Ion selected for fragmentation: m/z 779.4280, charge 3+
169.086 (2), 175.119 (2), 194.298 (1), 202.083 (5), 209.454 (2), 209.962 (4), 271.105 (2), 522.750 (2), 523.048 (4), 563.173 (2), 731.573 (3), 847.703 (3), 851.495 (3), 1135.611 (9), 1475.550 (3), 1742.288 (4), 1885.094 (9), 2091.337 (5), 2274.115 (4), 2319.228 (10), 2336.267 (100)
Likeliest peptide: SNSYAIKKKDELERVAKSNR
Posterior probability: 60%
Alternative assignments: anything else (confidence 40%)
Annotated peaks: 175.119 [y1]; 1885.094 [y16]; 202.083 [b2]; 1135.611 [b10]; 271.105 [b3-H2O]; 2336.267 [p]

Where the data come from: The material is from Homo sapiens. Prep note: protease digestion skipped. Instrument for these spectra: Q Exactive HF.